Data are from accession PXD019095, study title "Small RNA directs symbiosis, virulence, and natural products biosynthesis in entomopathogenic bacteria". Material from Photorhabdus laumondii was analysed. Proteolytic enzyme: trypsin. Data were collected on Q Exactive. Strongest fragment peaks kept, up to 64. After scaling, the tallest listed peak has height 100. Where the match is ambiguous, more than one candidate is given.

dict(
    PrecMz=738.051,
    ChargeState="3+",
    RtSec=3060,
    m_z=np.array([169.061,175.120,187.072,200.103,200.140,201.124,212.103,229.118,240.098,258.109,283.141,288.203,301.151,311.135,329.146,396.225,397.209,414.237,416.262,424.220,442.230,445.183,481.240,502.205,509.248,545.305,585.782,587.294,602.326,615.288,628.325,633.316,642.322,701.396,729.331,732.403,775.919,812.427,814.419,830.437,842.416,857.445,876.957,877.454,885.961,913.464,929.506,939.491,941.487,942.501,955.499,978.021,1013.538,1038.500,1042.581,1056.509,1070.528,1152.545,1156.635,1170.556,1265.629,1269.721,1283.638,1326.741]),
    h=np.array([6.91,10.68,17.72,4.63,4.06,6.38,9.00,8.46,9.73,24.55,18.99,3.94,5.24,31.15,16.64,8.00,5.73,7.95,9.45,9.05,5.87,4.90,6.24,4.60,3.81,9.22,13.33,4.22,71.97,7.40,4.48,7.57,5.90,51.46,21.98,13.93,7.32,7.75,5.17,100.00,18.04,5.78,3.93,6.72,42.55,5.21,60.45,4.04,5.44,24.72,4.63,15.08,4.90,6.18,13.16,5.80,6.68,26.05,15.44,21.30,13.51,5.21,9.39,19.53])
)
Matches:
1) EGAALGYSHGLNIVEVGEQIR [99%]
Modifications: none | Share of listed intensity explained: 85% | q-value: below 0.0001 | Neutral mass: 2211.131 Da
Peaks accounted for: b2-18 169.061 | y1 175.120 | b2 187.072 | internal-GAA 200.103 | internal-VE-28 201.124 | internal-VE 229.118 | b3-18 240.098 | b3 258.109 | y2 288.203 | a4 301.151 | b4-18 311.135 | b4 329.146 | a5 414.237 | y3 416.262 | b5-18 424.220 | b5 442.230 | internal-GYSH 445.183 | b6-18 481.240 | y4 545.305 | b12^2+ 585.782 | y5 602.326 | b13-18^2+ 633.316 | b13^2+ 642.322 | y6 701.396 | y13^2+ 732.403 | y14^2+ 775.919 | y7-18 812.427 | y7 830.437 | y15^2+ 857.445 | y16-18^2+ 876.957 | y16-17^2+ 877.454 | y16^2+ 885.961 | y8 929.506 | y17^2+ 942.501 | y18^2+ 978.021 | y19^2+ 1013.538 | b11-18 1038.500 | y9 1042.581 | b11 1056.509 | b12-18 1152.545 | y10 1156.635 | b12 1170.556 | b13-18 1265.629 | y11 1269.721 | b13 1283.638 | y12 1326.741